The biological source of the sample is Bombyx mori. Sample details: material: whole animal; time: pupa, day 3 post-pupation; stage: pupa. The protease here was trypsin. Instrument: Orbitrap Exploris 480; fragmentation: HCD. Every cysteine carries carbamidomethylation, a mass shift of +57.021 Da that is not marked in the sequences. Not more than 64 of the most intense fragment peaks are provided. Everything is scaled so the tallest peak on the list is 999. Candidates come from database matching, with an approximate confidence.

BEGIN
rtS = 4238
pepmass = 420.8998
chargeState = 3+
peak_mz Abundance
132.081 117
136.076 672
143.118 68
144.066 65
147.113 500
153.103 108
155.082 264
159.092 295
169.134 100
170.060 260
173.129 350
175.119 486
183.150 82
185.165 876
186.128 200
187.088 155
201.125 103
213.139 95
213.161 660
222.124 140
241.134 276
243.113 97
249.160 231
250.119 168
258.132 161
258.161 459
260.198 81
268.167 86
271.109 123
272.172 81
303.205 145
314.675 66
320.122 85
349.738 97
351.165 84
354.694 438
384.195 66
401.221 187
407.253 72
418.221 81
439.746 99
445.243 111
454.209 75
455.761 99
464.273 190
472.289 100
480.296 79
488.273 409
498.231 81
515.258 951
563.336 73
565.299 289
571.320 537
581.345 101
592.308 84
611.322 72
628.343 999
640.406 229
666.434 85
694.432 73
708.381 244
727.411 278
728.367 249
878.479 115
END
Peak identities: 175.119 y(1); 571.320 y(5); 708.381 y(6); 354.694 y(6)^2; 878.479 y(8); 439.746 y(8)^2; 488.273 y(9)^2; 258.161 a(2); 268.167 internal PGL; 159.092 imm. W
Shortlist:
- WVPGLHGLPER [0.99]
Chemical formula: C59H89N17O14 | Precursor mass error: +0.1 ppm | Matched intensity: 22% | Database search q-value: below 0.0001 | From protein: Fatty acid synthase (A0A8R2R2F9) | Location: 53-63 | Species: Bombyx mori | Stretches of unproven order: W1-V2, G4-L5, G7-E10